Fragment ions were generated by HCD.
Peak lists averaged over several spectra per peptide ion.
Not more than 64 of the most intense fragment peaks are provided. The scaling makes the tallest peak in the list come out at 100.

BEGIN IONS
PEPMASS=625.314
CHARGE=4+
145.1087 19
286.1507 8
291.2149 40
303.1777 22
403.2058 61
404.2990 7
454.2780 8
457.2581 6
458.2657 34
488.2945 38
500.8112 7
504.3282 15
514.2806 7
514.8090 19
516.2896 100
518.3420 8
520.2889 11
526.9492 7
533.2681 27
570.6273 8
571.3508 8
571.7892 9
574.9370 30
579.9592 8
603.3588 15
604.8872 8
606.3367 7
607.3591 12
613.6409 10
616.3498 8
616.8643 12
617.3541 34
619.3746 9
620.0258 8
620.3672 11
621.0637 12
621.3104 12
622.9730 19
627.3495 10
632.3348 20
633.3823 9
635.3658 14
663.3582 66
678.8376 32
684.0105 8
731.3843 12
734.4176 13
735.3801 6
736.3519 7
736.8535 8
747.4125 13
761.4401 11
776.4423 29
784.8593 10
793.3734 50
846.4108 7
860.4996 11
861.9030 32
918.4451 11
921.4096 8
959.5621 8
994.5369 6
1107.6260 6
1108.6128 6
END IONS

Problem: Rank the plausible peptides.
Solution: [iTRAQ4plex]-SGNIFLHNDK[iTRAQ4plex]YC[Carbamidomethyl]EVTEQR, 99%

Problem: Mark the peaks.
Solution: 145.1087: whole tag, 286.1507: y2-NH3, 303.1777: y2, 403.2058: b3, 457.2581: b7²⁺, 488.2945: a4, 514.2806: b8²⁺, 516.2896: b4, 533.2681: y4, 571.7892: b9²⁺, 574.9370: y12³⁺, 579.9592: b12³⁺, 622.9730: b13³⁺, 632.3348: y5, 635.3658: a5, 663.3582: b5, 678.8376: y9²⁺, 736.3519: y10²⁺, 736.8535: y10²⁺ 13C, 776.4423: b6, 784.8593: y11-NH3²⁺, 793.3734: y11²⁺, 861.9030: y12²⁺, 918.4451: y13²⁺, 921.4096: y7

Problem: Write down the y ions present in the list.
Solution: y2, y4, y5, y7, y9, y10, y11, y12 and y13.

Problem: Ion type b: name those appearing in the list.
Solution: b3, b4, b5, b6, b7, b8, b9, b12 and b13.